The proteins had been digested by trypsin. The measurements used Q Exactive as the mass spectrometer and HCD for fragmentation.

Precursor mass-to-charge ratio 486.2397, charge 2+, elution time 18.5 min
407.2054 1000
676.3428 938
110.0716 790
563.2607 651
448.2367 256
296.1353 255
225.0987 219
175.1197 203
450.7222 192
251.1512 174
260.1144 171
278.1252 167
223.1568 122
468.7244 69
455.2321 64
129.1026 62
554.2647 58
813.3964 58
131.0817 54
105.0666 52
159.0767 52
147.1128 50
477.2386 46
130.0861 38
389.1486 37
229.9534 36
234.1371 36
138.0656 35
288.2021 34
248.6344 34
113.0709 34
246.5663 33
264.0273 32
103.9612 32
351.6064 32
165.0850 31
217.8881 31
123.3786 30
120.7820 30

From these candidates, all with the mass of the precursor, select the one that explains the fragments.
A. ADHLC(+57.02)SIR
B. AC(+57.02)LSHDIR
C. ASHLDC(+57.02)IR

Answer: C
Series b and y, matched ions: 3 for A, 3 for B and 10 for C.

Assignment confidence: 99%
Annotation: 110.0716 is immonium H; 131.0817 is a2+; 159.0767 is b2+; 175.1197 is y1+; 223.1568 is int. HL-CO; 225.0987 is int. SH; 251.1512 is int. HL; 278.1252 is b3-H2O+; 288.2021 is y2+; 296.1353 is b3+; 389.1486 is int. LDC(+57.02); 407.2054 is y6++; 448.2367 is y3+; 450.7222 is y7++; 477.2386 is parent-H2O++; 563.2607 is y4+; 676.3428 is y5+; 813.3964 is y6+